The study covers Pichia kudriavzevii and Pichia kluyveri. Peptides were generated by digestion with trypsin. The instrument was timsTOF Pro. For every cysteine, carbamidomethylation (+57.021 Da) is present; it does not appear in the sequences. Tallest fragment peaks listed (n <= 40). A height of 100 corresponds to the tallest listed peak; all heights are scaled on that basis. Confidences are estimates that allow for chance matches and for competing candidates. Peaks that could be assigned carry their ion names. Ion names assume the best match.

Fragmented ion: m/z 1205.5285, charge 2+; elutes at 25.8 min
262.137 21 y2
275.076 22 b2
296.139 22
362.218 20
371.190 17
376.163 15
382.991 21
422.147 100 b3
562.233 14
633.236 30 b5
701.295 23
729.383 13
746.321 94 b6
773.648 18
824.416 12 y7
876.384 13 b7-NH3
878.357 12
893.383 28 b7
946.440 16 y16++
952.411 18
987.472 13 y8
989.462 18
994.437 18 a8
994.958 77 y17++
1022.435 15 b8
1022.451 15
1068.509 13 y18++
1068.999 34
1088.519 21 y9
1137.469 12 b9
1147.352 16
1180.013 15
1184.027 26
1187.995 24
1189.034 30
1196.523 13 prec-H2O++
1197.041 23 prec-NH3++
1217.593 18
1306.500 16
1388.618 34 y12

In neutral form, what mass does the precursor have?
2409.042 Da, found by subtracting 1.00728 from the m/z and multiplying the difference by 2.

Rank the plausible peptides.
NCFPNIFEDGQTYNTFTVDK - 0.90

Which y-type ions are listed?
y2, y7, y8, y9, y12, y16, y17 and y18.

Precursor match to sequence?
That is an error of -6.6 ppm, since the calculated m/z is 1205.5364.

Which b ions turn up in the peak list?
b2, b3, b5, b6, b7, b8 and b9.

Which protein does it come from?
pectin lyase (DAPK24_024760, A0AAV5R335, Pichia kluyveri), residues 350 to 369.